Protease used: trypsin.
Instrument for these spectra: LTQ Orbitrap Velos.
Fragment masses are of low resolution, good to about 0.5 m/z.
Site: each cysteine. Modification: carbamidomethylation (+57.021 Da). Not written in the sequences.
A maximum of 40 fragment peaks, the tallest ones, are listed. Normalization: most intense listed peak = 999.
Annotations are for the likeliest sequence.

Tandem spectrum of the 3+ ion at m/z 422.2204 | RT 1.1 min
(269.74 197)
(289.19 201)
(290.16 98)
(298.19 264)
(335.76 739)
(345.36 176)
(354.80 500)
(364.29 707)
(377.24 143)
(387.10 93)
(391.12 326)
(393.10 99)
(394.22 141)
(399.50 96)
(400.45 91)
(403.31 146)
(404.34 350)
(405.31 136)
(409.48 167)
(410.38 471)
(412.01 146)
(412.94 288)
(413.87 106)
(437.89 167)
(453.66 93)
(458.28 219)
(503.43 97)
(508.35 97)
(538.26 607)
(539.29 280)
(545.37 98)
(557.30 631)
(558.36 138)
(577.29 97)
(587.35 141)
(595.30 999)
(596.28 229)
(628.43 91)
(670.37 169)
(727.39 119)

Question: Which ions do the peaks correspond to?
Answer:
y5: 595.30
b7(2+): 335.76
b8(2+): 364.29
b6: 557.30
y4: 538.26
y6(2+): 354.80
y7(2+): 404.34
y3: 391.12
y5(2+): 298.19
y5+i: 596.28
b5: 458.28
b7: 670.37
b9(2+): 437.89
b6+i: 558.36
b8: 727.39
y2: 290.16
y9(2+): 503.43
y5-H2O: 577.29

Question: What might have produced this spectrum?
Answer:
* DGSVVVLGFTDR, high

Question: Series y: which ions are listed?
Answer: y2, y3, y4, y5, y6, y7 and y9.